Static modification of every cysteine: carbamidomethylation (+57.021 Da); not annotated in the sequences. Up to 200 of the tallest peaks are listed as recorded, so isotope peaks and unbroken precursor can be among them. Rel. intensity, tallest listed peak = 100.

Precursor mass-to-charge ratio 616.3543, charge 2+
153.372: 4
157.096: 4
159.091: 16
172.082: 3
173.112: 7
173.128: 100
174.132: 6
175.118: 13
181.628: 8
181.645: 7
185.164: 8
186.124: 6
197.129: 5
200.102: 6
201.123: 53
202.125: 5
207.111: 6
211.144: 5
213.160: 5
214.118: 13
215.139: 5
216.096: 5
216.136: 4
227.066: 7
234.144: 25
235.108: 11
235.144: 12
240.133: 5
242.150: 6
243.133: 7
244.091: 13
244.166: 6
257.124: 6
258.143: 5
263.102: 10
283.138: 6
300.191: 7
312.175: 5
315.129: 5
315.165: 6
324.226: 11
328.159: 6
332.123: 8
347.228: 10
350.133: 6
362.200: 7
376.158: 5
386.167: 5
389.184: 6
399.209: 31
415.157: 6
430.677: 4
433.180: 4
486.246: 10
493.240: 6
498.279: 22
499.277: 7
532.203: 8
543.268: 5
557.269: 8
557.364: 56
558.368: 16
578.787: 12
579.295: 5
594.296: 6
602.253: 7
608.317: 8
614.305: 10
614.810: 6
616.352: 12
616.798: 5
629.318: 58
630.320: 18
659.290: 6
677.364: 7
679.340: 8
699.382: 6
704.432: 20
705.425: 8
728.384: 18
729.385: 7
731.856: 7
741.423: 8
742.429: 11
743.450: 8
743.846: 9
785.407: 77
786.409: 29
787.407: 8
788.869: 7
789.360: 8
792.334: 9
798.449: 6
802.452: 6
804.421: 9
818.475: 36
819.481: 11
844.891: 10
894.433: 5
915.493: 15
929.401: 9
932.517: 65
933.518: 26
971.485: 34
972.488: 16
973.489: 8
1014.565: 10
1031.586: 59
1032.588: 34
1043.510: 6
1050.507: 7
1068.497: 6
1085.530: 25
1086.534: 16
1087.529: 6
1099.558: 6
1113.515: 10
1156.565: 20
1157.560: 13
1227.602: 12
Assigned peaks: 173.128 -> a2 | 932.517 -> y8 | 1031.586 -> y9 | 557.364 -> y5 | 201.123 -> b2 | 818.475 -> y7 | 1032.588 -> y9+i | 933.518 -> y8+i | 234.144 -> y2 | 704.432 -> y6 | 558.368 -> y5+i | 915.493 -> y8-NH3 | 616.352 -> precursor^2 | 819.481 -> y7+i | 324.226 -> internal-PLI | 1014.565 -> y9-NH3 | 347.228 -> y3 | 300.191 -> b3 | 328.159 -> internal-VNN | 174.132 -> a2+i | 202.125 -> b2+i | 376.158 -> internal-NNF | 216.136 -> y2-H2O
Suggested sequence: SIVNNFPLISK (0.99)
Molecular formula: C57H94N14O16
Monoisotopic mass: 1230.6972 Da
Backbone bonds with an ion: 7 of 10
Protein's organism: Saccharomyces cerevisiae
Order not shown by the fragments: S1-I2, P7-L8, S10-K11

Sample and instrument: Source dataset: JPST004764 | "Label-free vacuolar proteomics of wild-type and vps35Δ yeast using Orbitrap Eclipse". Species of origin: Saccharomyces cerevisiae. Sample details: strain: BY4741; material: isolated vacuoles; genotype: vps35 deletion; time: stationary phase. The peptides come from proteins digested with trypsin. Setup: Orbitrap Eclipse, HCD.